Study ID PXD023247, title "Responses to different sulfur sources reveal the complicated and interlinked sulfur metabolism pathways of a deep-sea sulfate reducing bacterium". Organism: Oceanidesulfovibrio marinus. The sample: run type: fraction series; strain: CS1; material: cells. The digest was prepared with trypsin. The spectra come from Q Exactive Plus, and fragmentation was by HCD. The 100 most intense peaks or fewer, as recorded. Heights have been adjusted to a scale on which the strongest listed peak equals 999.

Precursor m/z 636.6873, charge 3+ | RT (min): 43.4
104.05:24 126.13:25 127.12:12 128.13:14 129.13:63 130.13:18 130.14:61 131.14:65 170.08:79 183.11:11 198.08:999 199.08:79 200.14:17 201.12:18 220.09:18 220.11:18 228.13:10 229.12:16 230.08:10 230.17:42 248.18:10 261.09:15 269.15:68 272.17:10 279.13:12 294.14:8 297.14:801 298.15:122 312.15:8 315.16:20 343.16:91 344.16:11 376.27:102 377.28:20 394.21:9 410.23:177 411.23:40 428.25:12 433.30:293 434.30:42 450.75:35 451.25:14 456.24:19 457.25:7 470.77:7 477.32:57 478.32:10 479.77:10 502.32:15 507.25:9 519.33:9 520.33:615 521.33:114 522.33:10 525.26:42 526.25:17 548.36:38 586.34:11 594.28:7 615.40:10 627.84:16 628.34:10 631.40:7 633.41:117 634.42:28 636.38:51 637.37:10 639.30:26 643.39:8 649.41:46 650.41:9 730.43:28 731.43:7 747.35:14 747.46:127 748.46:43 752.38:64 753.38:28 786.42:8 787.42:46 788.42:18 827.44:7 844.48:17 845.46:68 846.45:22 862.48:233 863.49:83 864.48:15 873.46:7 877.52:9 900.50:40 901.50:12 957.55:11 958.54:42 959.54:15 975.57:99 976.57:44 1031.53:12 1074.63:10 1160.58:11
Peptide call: [TMT6plex]-ENISNLMEVTATK[TMT6plex]
Est. probability: 0.90
PTMs: a TMT 6/10/11-plex tag on the N-terminus and a TMT 6/10/11-plex tag on K13; Formula: C76[13C]8H144N18[15N]2O27S; Precursor mass error: -2.0 ppm; Intensity explained: 13%; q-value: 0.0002
Fragment matches: 104.05 imm M, 126.13 reporter, 127.12 reporter, 128.13 reporter, 129.13 reporter, 130.13 reporter, 130.14 reporter, 131.14 reporter, 230.17 cleaved tag, 376.27 y1, 377.28 y1 13C, 477.32 y2, 478.32 y2 13C, 548.36 y3, 586.34 b3, 631.40 y4-H2O, 649.41 y4, 650.41 y4 13C, 787.42 b5, 788.42 b5 13C, 877.52 y6, 900.50 b6, 901.50 b6 13C, 1031.53 b7, 1160.58 b8